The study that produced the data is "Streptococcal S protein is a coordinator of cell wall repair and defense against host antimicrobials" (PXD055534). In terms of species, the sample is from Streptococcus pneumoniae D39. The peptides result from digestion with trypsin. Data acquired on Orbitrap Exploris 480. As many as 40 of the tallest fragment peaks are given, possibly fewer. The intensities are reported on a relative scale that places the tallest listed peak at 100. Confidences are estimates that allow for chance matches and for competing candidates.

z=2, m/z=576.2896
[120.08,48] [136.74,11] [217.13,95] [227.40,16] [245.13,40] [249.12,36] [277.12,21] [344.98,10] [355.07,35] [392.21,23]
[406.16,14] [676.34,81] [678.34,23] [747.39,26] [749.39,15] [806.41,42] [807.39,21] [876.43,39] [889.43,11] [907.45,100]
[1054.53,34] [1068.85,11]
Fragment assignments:
* 392.21 = y4
* 678.34 = y7
* 749.39 = y8
* 806.41 = y9
* 907.45 = y10
* 1054.53 = y11
* 245.13 = b2
* 889.43 = y10-H2O
* 217.13 = a2
* 249.12 = internal FT
* 120.08 = imm F
Possible sequences:
* PFTGASAQTGSK (confidence 0.99)
PTMs: none
Chemical formula: C49H78N14O18
Precursor mass error: +2.4 ppm
Matched intensity: 62%
Bond coverage: 6 of 11
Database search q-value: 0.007
From protein: Oligopeptide-binding protein AmiA (amiA, P18791)
Location: 600-611
Protein's organism: Streptococcus pneumoniae
Specificity: one end was not made by the enzyme
Residues the ladder does not order: S6-Q8, T9-K12